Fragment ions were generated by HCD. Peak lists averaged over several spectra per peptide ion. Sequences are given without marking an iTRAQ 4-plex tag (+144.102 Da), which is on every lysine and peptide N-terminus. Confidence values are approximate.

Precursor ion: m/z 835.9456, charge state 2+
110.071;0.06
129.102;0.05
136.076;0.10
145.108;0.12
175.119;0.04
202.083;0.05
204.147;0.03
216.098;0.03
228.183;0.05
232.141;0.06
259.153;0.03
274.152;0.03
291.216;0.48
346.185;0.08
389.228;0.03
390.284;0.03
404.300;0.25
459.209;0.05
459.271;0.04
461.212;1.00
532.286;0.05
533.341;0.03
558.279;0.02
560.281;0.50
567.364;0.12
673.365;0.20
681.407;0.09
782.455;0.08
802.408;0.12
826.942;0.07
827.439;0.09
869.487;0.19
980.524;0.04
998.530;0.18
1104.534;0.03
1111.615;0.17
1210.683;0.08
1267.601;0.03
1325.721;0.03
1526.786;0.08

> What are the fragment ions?
mz,ion
136.076,imm. Y
145.108,intact tag
204.147,a(1)
216.098,TN internal
232.141,b(1)
291.216,y(1)
346.185,b(2)
404.300,y(2)
461.212,b(3)
532.286,a(4)
560.281,b(4)
567.364,y(3)
673.365,b(5)
681.407,y(4)
782.455,y(5)
802.408,b(6)
826.942,parent-H2O²⁺
827.439,parent-NH3²⁺
869.487,y(6)
980.524,y(7)-H2O
998.530,y(7)
1104.534,b(9)
1111.615,y(8)
1210.683,y(9)
1267.601,b(10)
1325.721,y(10)

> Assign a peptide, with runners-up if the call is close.
SNDVIESTNYLK
Estimated confidence: 99%

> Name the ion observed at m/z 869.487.
The ion at m/z 869.487 is y(6), corresponding to the last 6 residues (STNYLK), charge 1+.

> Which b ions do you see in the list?
b1, b2, b3, b4, b5, b6, b9 and b10.

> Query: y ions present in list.
y1, y2, y3, y4, y5, y6, y7, y8, y9 and y10.